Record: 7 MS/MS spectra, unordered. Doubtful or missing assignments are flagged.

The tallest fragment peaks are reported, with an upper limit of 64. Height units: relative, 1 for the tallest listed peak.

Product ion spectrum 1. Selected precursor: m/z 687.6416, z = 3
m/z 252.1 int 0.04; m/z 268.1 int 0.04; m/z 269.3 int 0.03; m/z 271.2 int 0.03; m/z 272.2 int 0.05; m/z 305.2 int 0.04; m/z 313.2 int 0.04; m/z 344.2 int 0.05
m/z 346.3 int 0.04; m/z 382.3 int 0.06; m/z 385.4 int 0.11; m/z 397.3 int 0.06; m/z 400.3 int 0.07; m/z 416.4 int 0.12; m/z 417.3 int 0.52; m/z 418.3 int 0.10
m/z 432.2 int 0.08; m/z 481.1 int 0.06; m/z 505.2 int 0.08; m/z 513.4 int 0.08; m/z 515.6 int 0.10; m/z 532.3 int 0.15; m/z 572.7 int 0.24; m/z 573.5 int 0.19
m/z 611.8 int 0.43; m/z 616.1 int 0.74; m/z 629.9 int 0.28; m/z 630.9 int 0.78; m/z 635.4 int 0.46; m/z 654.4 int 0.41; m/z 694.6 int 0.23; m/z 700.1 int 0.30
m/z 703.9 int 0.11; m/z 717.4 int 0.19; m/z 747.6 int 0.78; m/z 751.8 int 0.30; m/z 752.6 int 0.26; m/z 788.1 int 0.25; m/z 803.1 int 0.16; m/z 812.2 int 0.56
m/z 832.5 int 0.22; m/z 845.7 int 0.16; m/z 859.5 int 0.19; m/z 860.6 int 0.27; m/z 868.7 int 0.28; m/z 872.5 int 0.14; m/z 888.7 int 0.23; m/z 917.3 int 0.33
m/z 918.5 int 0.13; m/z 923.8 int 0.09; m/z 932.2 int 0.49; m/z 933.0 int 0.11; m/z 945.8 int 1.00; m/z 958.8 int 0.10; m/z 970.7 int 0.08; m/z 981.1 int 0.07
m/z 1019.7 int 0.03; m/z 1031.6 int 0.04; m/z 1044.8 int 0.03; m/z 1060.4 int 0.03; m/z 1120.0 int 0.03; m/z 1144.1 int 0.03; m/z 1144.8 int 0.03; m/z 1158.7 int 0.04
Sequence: TPSSWN(deam)ENPSKDQGWGGGR - favoured; else TPSSWNEN(deam)PSKDQGWGGGR - outside chance
Too few site-determining ions to place the modification firmly.
Fragment annotation, assuming the first:
  268.1 b3-H2O
  271.2 y3-H2O
  272.2 y3-NH3
  346.3 y4
  481.1 y9++
  532.3 y5
  572.7 y11++
  629.9 y12++
  654.4 y18+++
  694.6 y13++
  717.4 y7
  751.8 y14++
  832.5 y8
  888.7 y16++
  917.3 b8
  932.2 y17++

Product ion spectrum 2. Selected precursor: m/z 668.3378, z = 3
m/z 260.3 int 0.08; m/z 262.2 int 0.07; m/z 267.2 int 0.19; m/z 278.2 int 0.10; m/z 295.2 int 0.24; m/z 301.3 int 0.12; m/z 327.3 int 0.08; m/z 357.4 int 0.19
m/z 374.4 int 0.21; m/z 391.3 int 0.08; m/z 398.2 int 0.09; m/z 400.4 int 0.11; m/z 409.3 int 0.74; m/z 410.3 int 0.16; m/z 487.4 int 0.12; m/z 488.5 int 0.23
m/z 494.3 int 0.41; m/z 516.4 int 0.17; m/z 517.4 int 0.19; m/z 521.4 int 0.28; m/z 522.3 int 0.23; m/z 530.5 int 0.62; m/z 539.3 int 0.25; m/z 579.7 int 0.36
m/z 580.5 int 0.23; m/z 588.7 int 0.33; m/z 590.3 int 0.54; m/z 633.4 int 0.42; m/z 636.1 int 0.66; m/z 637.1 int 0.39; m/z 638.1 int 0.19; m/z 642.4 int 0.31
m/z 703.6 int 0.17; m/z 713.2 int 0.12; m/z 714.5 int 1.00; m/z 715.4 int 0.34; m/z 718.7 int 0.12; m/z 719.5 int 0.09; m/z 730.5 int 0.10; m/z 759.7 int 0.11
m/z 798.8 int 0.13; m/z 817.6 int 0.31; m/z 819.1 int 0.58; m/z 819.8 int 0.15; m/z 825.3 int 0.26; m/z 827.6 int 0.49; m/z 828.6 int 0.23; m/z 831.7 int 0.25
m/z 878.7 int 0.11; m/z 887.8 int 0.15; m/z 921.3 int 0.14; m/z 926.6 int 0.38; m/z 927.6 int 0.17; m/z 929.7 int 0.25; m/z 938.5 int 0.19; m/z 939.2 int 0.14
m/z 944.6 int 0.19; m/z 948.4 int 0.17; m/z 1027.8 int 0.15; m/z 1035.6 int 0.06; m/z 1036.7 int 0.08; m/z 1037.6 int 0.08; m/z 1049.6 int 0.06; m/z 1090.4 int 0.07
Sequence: unknown

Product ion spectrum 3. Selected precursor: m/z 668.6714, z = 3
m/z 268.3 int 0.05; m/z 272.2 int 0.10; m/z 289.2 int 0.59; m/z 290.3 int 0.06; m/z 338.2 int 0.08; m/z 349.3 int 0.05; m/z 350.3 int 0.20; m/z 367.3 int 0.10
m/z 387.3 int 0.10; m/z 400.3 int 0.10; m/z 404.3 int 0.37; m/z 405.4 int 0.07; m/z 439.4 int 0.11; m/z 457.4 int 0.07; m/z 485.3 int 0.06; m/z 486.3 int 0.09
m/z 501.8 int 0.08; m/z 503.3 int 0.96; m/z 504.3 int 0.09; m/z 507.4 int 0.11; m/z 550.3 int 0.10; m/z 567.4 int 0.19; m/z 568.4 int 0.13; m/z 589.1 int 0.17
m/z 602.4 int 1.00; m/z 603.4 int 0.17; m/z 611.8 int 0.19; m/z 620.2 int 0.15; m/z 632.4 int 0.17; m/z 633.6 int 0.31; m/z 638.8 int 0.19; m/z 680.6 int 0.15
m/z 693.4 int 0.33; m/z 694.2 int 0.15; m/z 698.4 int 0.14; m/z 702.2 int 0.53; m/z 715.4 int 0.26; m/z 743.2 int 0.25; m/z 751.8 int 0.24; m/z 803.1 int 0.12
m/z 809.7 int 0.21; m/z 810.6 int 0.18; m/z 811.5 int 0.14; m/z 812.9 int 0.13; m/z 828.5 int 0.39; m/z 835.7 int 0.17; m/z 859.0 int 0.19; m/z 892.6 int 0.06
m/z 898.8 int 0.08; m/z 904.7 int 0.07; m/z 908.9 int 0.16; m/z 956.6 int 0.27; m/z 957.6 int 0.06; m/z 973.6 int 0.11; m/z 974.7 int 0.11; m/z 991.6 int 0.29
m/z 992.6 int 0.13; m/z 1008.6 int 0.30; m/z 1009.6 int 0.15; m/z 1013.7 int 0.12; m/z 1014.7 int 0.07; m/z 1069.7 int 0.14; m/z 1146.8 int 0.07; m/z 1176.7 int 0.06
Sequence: no reliable match

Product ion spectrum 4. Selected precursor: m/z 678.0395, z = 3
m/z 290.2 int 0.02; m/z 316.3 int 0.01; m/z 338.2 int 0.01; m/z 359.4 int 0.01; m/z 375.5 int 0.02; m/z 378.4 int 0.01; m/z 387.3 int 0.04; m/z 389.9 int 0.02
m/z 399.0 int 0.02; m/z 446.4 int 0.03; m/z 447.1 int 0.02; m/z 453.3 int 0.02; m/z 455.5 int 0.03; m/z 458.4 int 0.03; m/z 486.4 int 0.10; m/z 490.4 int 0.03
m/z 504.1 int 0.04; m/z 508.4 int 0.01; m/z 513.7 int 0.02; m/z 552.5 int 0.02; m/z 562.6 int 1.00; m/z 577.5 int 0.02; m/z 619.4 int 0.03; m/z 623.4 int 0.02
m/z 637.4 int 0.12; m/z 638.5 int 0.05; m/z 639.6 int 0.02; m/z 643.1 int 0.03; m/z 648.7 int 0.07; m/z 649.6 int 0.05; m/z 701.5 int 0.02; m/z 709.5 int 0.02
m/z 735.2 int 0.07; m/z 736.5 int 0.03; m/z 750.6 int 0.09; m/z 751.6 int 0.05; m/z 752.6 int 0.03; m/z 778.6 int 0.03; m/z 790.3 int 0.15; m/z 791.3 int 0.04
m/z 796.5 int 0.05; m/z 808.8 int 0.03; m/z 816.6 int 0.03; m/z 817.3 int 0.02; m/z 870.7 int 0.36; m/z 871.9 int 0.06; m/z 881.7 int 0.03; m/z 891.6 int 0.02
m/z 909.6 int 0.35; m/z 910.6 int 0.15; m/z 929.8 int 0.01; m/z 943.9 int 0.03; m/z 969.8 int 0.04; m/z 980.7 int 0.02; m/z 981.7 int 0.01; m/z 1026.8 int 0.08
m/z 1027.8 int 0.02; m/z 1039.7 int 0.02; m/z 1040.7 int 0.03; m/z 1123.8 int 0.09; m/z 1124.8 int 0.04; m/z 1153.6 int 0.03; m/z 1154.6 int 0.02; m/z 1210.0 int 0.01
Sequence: (ac)-VEGRPGASLPPLDLQALEK - probable
Fragment annotation:
  399.0 b8++
  446.4 b9-H2O++
  455.5 b9++
  504.1 b10++
  562.6 y10++
  709.5 b7
  796.5 b8
  816.6 y7
  881.7 y17++
  891.6 b9-H2O
  909.6 b9
  910.6 b9 isotope
  1026.8 y9
  1027.8 y9 isotope
  1123.8 y10
  1124.8 y10 isotope

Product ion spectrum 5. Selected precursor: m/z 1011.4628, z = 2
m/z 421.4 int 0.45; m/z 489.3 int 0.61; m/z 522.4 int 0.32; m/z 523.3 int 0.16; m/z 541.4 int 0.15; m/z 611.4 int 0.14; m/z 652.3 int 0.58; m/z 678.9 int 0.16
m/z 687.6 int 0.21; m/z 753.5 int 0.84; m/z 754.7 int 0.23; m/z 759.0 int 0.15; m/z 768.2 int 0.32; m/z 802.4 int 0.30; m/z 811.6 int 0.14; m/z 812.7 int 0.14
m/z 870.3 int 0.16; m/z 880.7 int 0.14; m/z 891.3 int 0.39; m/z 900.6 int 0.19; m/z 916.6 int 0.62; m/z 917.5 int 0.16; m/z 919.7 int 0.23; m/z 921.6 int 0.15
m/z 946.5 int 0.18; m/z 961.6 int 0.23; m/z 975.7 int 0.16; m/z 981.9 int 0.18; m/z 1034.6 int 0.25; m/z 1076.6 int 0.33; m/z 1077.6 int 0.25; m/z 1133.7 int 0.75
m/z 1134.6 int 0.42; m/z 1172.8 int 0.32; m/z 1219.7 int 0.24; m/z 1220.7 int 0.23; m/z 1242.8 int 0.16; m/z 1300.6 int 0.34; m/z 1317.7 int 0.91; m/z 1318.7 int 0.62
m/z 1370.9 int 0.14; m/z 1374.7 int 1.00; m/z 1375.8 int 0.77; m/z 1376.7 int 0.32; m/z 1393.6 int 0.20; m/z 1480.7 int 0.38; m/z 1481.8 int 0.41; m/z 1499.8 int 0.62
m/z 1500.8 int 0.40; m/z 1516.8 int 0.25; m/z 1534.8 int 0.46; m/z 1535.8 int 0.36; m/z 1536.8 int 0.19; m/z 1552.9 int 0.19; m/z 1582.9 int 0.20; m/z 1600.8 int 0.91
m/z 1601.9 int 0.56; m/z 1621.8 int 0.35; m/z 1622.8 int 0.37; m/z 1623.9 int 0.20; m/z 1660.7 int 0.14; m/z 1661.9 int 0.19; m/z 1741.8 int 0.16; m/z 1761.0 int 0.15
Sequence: AAQQAASSSGQGQQAQTPTGF picked at isotope +1 - uncertain; else AAQQAASSSGQGQQAQ(deam)TPTGF - outside chance
The extra dalton could be deamidation or an isotope peak.
Fragment annotation, assuming the first:
  421.4 y4
  522.4 y5
  541.4 b6
  611.4 b7-NH3
  802.4 b9
  1034.6 y10
  1219.7 y12
  1220.7 y12 isotope
  1300.6 b14
  1393.6 y14
  1480.7 y15
  1499.8 b16
  1500.8 b16 isotope
  1582.9 b17-H2O
  1600.8 b17
  1601.9 b17 isotope
  1622.8 y17
  1623.9 y17 isotope

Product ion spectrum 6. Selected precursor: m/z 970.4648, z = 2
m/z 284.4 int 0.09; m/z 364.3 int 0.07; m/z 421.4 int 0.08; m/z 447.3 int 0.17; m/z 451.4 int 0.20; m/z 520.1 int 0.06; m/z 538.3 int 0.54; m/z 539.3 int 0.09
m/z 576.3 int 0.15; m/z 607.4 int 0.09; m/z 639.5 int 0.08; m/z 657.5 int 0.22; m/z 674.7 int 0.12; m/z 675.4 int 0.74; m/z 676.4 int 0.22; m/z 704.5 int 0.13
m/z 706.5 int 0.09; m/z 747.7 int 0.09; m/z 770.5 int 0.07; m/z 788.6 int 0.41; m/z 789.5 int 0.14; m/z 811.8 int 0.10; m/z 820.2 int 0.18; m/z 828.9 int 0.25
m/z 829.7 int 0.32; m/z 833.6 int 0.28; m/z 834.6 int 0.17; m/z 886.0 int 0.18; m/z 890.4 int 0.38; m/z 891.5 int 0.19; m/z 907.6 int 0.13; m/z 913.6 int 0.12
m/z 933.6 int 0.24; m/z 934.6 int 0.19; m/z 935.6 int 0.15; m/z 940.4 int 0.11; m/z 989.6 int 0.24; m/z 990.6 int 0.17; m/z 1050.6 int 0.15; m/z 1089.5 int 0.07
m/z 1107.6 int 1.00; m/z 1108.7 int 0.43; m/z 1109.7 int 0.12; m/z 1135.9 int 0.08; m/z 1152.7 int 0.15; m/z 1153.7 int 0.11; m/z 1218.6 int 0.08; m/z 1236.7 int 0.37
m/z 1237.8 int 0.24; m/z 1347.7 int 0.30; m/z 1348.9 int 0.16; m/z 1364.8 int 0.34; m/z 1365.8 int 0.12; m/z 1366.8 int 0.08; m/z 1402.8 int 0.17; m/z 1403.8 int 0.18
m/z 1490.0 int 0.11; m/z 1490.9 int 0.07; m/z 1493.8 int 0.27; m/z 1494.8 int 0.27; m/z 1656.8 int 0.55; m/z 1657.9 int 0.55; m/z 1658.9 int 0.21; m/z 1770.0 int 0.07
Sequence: (cam)-IIYEQEGVYIHSSC(cam)GK - favoured
Fragment annotation:
  284.4 b2
  364.3 y3
  447.3 b3
  451.4 y4
  538.3 y5
  539.3 y5 isotope
  576.3 b4
  657.5 y6-H2O
  675.4 y6
  676.4 y6 isotope
  704.5 b5
  747.7 y13++
  770.5 y7-H2O
  788.6 y7
  789.5 y7 isotope
  820.2 y14-H2O++
  828.9 y14++
  833.6 b6
  834.6 b6 isotope
  890.4 b7
  891.5 b7 isotope
  933.6 y8-H2O
  989.6 b8
  990.6 b8 isotope
  1050.6 y9
  1089.5 y10-H2O
  1107.6 y10
  1108.7 y10 isotope
  1152.7 b9
  1153.7 b9 isotope
  1218.6 y11-H2O
  1236.7 y11
  1237.8 y11 isotope
  1347.7 y12-NH3
  1348.9 y12-NH3 isotope
  1364.8 y12
  1365.8 y12 isotope
  1402.8 b11
  1403.8 b11 isotope
  1493.8 y13
  1494.8 y13 isotope
  1656.8 y14
  1657.9 y14 isotope
  1770.0 y15

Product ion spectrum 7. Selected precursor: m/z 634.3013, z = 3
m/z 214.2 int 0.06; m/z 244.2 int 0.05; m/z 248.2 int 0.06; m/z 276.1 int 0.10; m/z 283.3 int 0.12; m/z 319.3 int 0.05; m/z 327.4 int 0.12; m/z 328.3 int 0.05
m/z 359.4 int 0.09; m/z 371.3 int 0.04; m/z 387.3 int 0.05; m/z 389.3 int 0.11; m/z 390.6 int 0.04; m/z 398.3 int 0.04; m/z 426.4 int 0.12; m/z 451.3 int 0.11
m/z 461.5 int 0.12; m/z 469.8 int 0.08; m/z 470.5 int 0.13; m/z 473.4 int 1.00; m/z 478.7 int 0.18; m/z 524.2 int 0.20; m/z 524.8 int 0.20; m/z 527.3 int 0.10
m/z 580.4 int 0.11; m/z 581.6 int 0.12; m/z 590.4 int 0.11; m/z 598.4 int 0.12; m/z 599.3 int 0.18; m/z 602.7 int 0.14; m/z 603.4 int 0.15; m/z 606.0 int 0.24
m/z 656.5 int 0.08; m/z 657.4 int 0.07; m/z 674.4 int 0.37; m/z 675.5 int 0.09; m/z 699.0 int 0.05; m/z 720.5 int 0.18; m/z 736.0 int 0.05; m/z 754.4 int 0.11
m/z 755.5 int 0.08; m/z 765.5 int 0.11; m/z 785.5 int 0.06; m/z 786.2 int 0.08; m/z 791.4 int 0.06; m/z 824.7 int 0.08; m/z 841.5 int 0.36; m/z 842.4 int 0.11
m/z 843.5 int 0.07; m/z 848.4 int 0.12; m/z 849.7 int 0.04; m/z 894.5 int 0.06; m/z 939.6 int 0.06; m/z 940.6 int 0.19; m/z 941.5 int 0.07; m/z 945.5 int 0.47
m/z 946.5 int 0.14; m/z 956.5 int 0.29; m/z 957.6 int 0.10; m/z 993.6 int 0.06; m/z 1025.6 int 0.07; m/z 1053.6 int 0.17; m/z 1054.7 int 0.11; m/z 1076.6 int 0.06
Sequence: (cam)-DSKSQAPGQPGASQWGSR - outside chance; else D(cam)SKSQAPGQPGASQWGSR - outside chance; else DSK(cam)SQAPGQPGASQWGSR - outside chance
Too few site-determining ions to place the modification firmly.
Fragment annotation, assuming the first:
  244.2 y2-H2O
  319.3 y3
  371.3 b3-NH3
  469.8 b9-H2O++
  473.4 y9++
  478.7 b9++
  527.3 b10++
  603.4 b5
  674.4 b6
  675.5 b6 isotope
  699.0 b14++
  720.5 y6
  754.4 b7-NH3
  791.4 y7
  848.4 y8
  945.5 y9
  946.5 y9 isotope
  956.5 b9
  957.6 b9 isotope
  1053.6 b10
  1054.7 b10 isotope

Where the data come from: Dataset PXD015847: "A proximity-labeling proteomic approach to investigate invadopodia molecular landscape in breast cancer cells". Biological source: Homo sapiens. BioID proximity biotinylation was used to map the in-cell neighbours of the invadopodia protein Tks5 in MDA-MB-231 breast cancer cells seeded on gelatin. Biotinylated proteins captured from cells expressing full-length Tks5-BirA*, PX-domain-deleted Tks5-BirA* (short form, not localized to invadopodia) or BirA* alone were compared by label-free quantification, with biological duplicates each injected three times. Protein cleavage by trypsin. Data were collected on LTQ Orbitrap Velos. Fragments were measured at unit resolution, so match them within 0.5 m/z.